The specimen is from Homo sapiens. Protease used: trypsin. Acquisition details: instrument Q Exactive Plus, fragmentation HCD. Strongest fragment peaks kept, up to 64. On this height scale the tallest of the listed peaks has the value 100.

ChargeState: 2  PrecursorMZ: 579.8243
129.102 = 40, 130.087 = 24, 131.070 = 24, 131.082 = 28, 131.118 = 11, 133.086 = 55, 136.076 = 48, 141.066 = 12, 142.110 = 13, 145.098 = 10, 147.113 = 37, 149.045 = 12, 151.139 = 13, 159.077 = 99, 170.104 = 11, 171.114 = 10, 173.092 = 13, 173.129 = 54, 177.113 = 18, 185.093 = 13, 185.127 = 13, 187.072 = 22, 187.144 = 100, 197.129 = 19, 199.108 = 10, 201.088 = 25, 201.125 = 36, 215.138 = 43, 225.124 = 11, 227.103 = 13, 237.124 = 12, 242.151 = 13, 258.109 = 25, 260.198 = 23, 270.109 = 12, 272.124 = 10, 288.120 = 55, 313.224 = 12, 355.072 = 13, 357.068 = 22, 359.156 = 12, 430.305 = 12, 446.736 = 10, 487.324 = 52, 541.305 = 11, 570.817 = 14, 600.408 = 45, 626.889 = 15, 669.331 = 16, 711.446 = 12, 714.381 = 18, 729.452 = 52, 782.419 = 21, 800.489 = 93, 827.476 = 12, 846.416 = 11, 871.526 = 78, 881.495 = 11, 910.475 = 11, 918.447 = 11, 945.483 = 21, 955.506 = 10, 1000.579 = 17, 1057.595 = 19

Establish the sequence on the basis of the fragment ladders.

The neutral mass calculated from the precursor m/z 579.8243 and charge 2+ is 1157.634 Da.

y-ion ladder, read starting at the C-terminus, from H2O plus a proton (19.018):
y1 147.113: +128.095 = K
y2 260.198: +113.085 = L/I
y4 430.305: +170.107 = a gap (could be A + V, or G + L/I, in either order)
y5 487.324: +57.019 = G
y6 600.408: +113.084 = L/I
y7 729.452: +129.044 = E
y8 800.489: +71.037 = A
y9 871.526: +71.037 = A
y10 1000.579: +129.053 = tentatively E
y11 1057.595: +57.016 = G
Between the last y ion and the whole peptide (MH+): 101.05 = T

b ladder (N-terminus first), start = proton (1.007):
b2 159.077: +158.070 = a gap (could be A + S, or G + T, in either order)
b3 288.120: +129.043 = tentatively E
b4 359.156: +71.036 = A

These singly charged ions give only part of the sequence: TG[129.043 Da]AAELG[170.107 Da]LK. Mass does not tell L from I, so L stands for either.

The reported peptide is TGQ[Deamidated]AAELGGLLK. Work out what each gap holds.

- Q[Deamidated]: calculated 129.043, observed 129.043
- GL: calculated 170.106, observed 170.107
Total: 1157.629 Da calculated, 1157.634 Da from the precursor.

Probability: 0.99
Labelled peaks: 159.08: b2, 800.49: y8, 871.53: y9, 288.12: b3, 487.32: y5, 729.45: y7, 600.41: y6, 129.10: y1-H2O, 147.11: y1, 131.08: a2, 258.11: internal GQ[Deamidated]A, 201.09: internal Q[Deamidated]A, 130.09: y1-NH3, 260.20: y2, 187.07: internal GQ[Deamidated], 1057.60: y11, 1000.58: y10, 570.82: prec-H2O++, 173.09: internal Q[Deamidated]A-CO, 711.45: y7-H2O, 359.16: b4, 430.31: y4, 270.11: b3-H2O, 141.07: b2-H2O, 171.11: internal LG, 272.12: internal Q[Deamidated]AA